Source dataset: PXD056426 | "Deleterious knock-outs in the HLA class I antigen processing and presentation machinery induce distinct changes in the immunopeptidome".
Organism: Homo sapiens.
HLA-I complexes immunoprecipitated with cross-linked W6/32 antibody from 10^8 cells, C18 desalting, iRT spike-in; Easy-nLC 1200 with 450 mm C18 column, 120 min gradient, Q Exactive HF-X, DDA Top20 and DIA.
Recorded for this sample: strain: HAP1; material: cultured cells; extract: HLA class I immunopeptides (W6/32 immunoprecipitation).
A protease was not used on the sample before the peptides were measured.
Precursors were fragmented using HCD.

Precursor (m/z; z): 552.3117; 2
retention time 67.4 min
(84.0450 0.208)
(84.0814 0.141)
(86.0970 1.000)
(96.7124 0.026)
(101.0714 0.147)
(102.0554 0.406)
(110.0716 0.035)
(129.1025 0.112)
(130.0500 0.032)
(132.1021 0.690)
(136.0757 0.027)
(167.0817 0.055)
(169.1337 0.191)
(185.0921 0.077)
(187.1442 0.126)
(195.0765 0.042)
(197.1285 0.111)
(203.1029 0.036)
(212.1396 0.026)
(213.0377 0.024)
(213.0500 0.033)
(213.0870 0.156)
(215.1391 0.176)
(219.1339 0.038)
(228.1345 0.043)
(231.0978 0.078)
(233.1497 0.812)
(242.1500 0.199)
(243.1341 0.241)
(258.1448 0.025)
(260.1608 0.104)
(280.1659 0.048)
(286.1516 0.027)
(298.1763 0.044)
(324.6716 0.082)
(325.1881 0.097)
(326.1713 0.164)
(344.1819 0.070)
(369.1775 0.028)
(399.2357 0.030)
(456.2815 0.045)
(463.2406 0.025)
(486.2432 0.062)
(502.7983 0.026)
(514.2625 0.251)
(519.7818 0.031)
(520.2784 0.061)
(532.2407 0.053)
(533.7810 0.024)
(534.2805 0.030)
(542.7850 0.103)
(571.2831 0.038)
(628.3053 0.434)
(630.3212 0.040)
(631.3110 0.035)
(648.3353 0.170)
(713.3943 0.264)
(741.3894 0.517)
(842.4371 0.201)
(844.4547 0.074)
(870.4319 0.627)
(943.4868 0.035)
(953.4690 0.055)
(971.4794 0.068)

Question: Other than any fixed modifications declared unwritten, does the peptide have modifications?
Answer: No, none.

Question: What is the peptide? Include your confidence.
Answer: KEYVQPVQL, almost certain, 99%

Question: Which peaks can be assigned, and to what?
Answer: y1 132.1021, y2 260.1608, y4 456.2815, b2 258.1448, b4 520.2784, b5 648.3353, b5 2+ 324.6716, b7 844.4547, y2-H2O 242.1500, y2-NH3 243.1341, b5-H2O 630.3212, b5-NH3 631.3110, internal-VQP 325.1881, immonium E-H2O 84.0450, immonium K-NH3 84.0814, immonium L/I 86.0970, immonium Q 101.0714, immonium E 102.0554, immonium Y 136.0757